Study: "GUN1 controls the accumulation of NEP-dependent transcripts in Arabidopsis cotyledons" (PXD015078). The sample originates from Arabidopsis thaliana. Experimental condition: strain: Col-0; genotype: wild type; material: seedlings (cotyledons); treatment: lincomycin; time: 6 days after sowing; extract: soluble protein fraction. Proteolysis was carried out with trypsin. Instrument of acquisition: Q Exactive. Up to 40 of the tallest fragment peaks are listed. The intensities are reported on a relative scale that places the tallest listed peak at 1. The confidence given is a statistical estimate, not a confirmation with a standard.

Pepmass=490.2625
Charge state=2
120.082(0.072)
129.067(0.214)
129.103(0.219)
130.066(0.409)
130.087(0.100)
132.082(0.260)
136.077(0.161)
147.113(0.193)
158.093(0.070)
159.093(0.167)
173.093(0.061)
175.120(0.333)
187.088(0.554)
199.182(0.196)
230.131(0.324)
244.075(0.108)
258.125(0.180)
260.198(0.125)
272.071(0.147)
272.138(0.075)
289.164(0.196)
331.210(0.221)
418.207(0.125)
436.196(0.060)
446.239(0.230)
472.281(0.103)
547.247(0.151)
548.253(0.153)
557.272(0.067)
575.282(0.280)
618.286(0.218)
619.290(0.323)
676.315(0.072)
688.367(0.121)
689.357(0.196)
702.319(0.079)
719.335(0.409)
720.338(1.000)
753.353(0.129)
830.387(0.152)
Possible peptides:
1. LLTTM[Oxidation]QEK (0.75)
Precursor neutral mass: 978.510 Da
Peak identities:
- 129.103: y1-H2O
- 199.182: a2
- 147.113: y1
- 753.353: y6
- 130.087: y1-NH3